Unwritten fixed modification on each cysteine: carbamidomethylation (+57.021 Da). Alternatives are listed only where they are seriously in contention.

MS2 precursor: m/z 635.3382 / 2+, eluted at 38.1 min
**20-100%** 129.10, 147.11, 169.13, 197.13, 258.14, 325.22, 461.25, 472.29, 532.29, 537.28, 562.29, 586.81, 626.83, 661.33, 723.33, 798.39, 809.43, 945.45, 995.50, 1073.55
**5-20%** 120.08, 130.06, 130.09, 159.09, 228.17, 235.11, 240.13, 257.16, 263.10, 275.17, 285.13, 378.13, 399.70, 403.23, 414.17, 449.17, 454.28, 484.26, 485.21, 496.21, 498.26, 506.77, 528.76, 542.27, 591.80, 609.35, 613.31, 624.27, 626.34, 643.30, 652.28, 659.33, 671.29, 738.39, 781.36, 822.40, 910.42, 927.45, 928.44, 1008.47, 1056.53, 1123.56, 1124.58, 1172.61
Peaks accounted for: 147.11 y1; 275.17 y2; 461.25 y3; 532.29 y4; 661.33 y5; 798.39 y6; 399.70 y6^2+; 945.45 y7; 1073.55 y8; 537.28 y8^2+; 1172.61 y9; 586.81 y9^2+; 197.13 b2; 325.22 b3; 472.29 b4; 609.35 b5; 738.39 b6; 809.43 b7; 995.50 b8; 498.26 b8^2+; 1123.56 b9; 562.29 b9^2+; 129.10 y1-H2O; 130.09 y1-NH3; 257.16 y2-H2O; 258.14 y2-NH3; 781.36 y6-NH3; 927.45 y7-H2O; 928.44 y7-NH3; 1056.53 y8-NH3; 528.76 y8-NH3^2+; 454.28 b4-H2O; 169.13 a2; 626.34 prec-H2O^2+; 228.17 internal-VK; 285.13 internal-FH; 414.17 internal-FHE; 485.21 internal-FHEA; 542.27 internal-KFHE; 120.08 imm. F; 159.09 imm. W; 626.83 prec-H2O^2+ iso1; 1124.58 b9 iso1
ID: PVKFHEAWQK (99%)
Modified residues: none | Precursor mass error: -3.7 ppm | Intensity explained: 84% | Protein match: CTP synthase 2 (CTPS2, Q9NRF8) | Position in protein: 351-360 | Order taken from the database: none

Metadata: Species sampled: Homo sapiens. Precursor fragmentation: HCD.